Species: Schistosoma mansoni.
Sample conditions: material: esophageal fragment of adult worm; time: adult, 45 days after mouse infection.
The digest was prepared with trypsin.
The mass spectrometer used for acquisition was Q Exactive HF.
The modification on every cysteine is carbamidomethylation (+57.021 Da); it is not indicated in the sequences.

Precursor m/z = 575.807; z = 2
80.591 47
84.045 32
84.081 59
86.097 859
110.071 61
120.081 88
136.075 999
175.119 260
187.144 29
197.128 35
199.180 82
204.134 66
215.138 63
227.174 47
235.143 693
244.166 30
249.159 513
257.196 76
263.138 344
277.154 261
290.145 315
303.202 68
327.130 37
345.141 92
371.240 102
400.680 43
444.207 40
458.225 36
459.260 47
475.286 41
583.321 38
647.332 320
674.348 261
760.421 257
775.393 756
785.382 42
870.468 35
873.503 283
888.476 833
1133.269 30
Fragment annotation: immonium L/I at 86.097, immonium Y at 136.075, y1 at 175.119, internal IT-CO at 187.144, internal IT-H2O at 197.128, internal IT at 215.138, a2 at 235.143, b2 at 263.138, y2 at 290.145, b4-H2O at 459.260, y6 at 674.348, y7 at 775.393, y8-H2O at 870.468, y8 at 888.476
Best match: YVITVGIDDR (prob. 99%)
Formula: C51H83N13O17
Intensity explained: 66%
Protein: WD-repeat protein, putative (A0A3Q0KHR2)
Protein positions: 380-389
Taxon: Schistosoma mansoni
Precursor neutral mass: 1149.599 Da
Apparently also in the isolation window: YIIIGDTAVGK/2 at m/z 575.33, with y2 at 204.134, b2 at 277.154, y3 at 303.202, y5 at 475.286, y7 at 647.332, y8 at 760.421, y9 at 873.503